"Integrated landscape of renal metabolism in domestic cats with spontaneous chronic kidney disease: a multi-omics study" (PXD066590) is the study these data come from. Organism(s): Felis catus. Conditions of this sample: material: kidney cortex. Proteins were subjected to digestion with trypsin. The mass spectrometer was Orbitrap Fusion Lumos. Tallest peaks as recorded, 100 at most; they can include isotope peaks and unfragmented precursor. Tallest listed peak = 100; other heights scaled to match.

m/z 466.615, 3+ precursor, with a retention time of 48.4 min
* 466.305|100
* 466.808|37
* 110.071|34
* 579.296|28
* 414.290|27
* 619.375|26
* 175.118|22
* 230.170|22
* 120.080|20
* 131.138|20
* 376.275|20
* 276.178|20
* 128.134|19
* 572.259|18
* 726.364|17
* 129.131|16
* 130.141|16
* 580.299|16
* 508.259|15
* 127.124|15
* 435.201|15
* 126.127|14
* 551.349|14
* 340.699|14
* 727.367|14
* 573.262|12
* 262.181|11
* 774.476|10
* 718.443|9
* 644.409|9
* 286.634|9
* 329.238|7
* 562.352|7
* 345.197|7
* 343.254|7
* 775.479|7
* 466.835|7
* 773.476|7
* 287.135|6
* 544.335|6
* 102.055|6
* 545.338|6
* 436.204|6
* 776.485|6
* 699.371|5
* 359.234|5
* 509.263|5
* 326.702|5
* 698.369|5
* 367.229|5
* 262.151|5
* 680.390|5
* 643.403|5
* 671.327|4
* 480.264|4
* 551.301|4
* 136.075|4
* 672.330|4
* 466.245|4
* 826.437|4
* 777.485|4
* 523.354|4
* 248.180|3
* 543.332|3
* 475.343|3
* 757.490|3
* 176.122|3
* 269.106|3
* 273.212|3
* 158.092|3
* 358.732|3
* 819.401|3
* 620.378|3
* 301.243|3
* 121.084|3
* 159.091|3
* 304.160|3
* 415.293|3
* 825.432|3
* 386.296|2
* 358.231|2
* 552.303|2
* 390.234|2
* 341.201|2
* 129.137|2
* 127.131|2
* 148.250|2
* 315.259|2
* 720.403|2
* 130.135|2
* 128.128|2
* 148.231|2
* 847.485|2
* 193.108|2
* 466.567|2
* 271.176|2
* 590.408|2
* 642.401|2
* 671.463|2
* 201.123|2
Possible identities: {"(+229.16)-LAHEVGWK(+229.16)": "99%"}
Modified residues: a TMT 6/10/11-plex tag on the N-terminus and a TMT 6/10/11-plex tag on K8
Theoretical neutral mass: 1396.8233 Da
Share of listed intensity explained: 38%
Interpreted peaks: 102.06 [immonium E], 110.07 [immonium H], 126.13 [reporter ion], 127.12 [reporter ion], 127.13 [reporter ion], 128.13 [reporter ion], 128.13 [reporter ion], 129.13 [reporter ion], 129.14 [reporter ion], 130.14 [reporter ion], 130.14 [reporter ion], 131.14 [reporter ion], 159.09 [immonium W], 230.17 [cleaved tag], 276.18 [b3^2], 315.26 [a1], 340.70 [b4^2], 341.20 [b4^2 iso1], 343.25 [b1], 376.28 [y1], 386.30 [a2], 390.23 [b5^2], 414.29 [b2], 415.29 [b2 iso1], 523.35 [a3], 551.35 [b3], 562.35 [y2], 619.38 [y3], 620.38 [y3 iso1], 680.39 [b4], 718.44 [y4], 847.49 [y5]